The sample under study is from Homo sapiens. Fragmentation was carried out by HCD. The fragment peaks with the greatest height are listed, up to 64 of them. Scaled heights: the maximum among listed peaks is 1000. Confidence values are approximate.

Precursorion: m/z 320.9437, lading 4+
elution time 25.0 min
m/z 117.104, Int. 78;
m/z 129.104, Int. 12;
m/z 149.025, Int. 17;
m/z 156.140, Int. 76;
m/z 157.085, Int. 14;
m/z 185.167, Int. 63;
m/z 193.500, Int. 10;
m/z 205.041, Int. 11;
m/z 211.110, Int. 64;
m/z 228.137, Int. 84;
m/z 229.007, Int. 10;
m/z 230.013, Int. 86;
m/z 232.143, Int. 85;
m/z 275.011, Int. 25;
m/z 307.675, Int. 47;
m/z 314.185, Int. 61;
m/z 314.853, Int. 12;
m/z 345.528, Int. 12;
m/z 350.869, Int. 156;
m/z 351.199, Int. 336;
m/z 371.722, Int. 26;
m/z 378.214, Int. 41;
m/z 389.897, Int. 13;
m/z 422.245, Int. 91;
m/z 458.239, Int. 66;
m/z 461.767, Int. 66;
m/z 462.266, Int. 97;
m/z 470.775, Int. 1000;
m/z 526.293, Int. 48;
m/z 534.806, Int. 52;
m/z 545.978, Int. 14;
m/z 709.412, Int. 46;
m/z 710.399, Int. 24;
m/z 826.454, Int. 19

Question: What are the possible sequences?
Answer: LVQPTKRPEGR
Posterior probability: 99%

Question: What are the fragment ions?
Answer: y2 232.143, y4 458.239, y5(2+) 307.675, y6(2+) 371.722, y7(2+) 422.245, y8(2+) 470.775, y8(3+) 314.185, y9(2+) 534.806, y10(3+) 389.897, y7-NH3 826.454, y8-H2O(2+) 461.767, y8-NH3(2+) 462.266, y9-NH3(2+) 526.293, a2 185.167, VQ internal 228.137

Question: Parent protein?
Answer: Enhancer of rudimentary homolog (ERH, P84090), residues 7 to 17.

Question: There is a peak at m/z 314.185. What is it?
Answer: The peak at m/z 314.185 is assigned to y8(3+), which represents the last 8 residues (PTKRPEGR), charge 3+.